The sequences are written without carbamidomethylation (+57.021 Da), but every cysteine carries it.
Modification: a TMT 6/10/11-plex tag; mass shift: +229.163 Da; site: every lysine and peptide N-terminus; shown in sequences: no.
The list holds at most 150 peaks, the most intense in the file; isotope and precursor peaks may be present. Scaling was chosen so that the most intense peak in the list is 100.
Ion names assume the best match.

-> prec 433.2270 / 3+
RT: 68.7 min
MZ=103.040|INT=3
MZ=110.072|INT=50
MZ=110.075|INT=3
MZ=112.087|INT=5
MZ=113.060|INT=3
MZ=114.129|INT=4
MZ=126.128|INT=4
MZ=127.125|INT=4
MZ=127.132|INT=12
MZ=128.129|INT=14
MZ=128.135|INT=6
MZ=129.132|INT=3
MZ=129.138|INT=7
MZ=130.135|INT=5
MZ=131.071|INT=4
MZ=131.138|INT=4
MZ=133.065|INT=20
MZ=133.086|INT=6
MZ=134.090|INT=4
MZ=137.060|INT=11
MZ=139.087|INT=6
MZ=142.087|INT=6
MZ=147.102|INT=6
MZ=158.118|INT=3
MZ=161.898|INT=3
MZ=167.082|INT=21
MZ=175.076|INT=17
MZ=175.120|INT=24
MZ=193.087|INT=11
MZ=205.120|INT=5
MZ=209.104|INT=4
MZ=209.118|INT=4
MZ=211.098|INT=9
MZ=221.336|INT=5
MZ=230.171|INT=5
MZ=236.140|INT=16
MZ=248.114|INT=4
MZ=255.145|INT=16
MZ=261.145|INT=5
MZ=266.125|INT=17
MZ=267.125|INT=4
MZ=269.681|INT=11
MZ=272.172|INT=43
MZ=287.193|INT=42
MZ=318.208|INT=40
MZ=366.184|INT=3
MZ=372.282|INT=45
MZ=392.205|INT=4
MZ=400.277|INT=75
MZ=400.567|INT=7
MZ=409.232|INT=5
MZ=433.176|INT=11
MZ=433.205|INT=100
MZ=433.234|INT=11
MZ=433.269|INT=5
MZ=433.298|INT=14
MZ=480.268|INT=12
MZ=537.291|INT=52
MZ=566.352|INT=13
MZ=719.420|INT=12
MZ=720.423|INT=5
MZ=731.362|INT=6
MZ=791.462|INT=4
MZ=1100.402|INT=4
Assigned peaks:
mz,ion
175.12,y1
272.17,y2
409.23,y3
205.12,y3 2+
480.27,y4
537.29,y5
287.19,b1
400.28,b2
255.15,y2-NH3
392.21,y3-NH3
566.35,b4-H3PO4
791.46,b7-H3PO4
372.28,a2
400.57,parent-H3PO4 3+
209.10,int(AH)
266.13,int(GAH)
110.07,immonium H
112.09,immonium R-NH3
230.17,tag ion
126.13,reporter ion
127.13,reporter ion
127.13,reporter ion
128.13,reporter ion
128.14,reporter ion
129.13,reporter ion
129.14,reporter ion
130.14,reporter ion
131.14,reporter ion
Best candidate: GLPS(+79.97)PGAHPR
Certainty: 99%
Mods: phosphorylation on S4; From protein: Rab effector MyRIP (Myrip, Q8K3I4); Residues the ladder does not order: P3-P5

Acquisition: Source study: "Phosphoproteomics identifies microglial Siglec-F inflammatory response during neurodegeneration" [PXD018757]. Organism: Mus musculus. The sample: method: TMT labelled, phosphopeptide enrichment, LC-MS/MS. Digest: trypsin. Fragmentation was done with HCD.